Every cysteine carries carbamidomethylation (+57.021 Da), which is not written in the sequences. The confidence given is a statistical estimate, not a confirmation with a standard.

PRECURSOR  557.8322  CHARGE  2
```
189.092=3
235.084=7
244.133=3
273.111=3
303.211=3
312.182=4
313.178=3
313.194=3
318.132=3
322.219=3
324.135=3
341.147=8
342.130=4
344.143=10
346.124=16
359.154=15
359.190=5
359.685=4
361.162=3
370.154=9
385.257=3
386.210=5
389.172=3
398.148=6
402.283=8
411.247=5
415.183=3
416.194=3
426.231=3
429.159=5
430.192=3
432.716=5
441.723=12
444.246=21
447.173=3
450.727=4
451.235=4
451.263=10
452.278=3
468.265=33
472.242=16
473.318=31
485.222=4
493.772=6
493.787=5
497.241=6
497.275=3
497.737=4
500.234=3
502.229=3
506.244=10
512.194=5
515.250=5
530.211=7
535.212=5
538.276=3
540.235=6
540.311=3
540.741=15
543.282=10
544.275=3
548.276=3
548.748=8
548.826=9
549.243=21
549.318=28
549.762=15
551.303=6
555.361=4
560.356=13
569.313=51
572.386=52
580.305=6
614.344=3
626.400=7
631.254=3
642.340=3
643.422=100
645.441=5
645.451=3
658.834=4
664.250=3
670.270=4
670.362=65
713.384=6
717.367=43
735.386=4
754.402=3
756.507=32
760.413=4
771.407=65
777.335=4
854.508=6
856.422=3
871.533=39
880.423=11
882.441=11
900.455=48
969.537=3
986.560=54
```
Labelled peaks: y2 +KR (303.211); y3 +V (402.283); y4 +A (473.318); y5 +V (572.386); y6 +A (643.422); y6(2+) (322.219); y7 +I (756.507); y8 +D (871.533); y9 +D (986.560); y9(2+) (493.787); b2 +KD (244.133); b3 +D (359.154); b4 +I (472.242); b5 +A (543.282); b6 +V (642.340); b7 +A (713.384); y3-NH3 (385.257); y5-NH3 (555.361); y6-NH3 (626.400); y8-NH3 (854.508); y9-NH3 (969.537); b3-H2O (341.147); b3-NH3 (342.130); a4 (444.246); parent-H2O(2+) (548.826); parent-NH3(2+) (549.318); internal DDI (344.143); internal DDIA (415.183)
Possible sequences:
1. KDDIAVAVKR	99%
Modifications: none | Precursor error: -0.7 ppm | Matched intensity: 42% | Bonds covered: 8 of 9 | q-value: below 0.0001 | Measured neutral mass: 1113.650 Da | Residues whose order the peaks leave open: K9-R10

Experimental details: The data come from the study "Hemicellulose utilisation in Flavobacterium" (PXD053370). The sample is from Flavobacterium sp. F52. The sample: strain: DSM2064 (UW101); material: whole cells; medium: minimal A medium with glucose. Cleaved with trypsin. These spectra were measured on Orbitrap Fusion.